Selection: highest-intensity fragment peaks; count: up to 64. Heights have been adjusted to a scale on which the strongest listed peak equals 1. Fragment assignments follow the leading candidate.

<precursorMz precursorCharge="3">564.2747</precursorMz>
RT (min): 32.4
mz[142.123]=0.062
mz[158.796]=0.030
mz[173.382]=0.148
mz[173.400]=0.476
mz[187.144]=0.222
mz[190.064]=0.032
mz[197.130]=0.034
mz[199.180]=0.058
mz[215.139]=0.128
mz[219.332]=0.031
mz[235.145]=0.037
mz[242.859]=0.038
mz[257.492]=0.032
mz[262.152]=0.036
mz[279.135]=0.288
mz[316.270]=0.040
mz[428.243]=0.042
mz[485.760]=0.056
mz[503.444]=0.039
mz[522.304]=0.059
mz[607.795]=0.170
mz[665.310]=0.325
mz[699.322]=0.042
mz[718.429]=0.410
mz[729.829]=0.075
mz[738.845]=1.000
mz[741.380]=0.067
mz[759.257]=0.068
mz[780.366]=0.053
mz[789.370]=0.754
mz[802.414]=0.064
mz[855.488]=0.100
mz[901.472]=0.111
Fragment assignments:
262.152  y2 +SR
522.304  y4 +LF
718.429  y6 +PV
855.488  y7 +H
428.243  y7^2
485.760  y8^2 +D
607.795  y10^2 +DE
665.310  y11^2 +D
738.845  y12^2 +F
789.370  y13^2 +T
215.139  b2 +IT
780.366  y13-H2O^2
197.130  b2-H2O
187.144  a2
Plausible peptides:
1) ITFDDEDHPVLFSR (confidence 99%)
Formula: C76H111N19O25
Mass error: +1.4 ppm
Protein: HTH-type transcriptional repressor YvoA (yvoA, A0A0D8FV31)
Location: 167-180
Taxon: Ferrimicrobium acidiphilum
Neutral mass: 1689.802 Da
Stretches of unproven order: D5-E6, P9-V10, L11-F12, S13-R14

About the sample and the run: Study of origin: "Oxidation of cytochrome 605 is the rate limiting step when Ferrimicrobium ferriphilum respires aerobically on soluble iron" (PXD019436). Organism(s): Ferrimicrobium acidiphilum DSM 19497. Proteins were subjected to digestion with trypsin. Tandem mass spectra were obtained on Orbitrap Fusion by means of HCD fragmentation.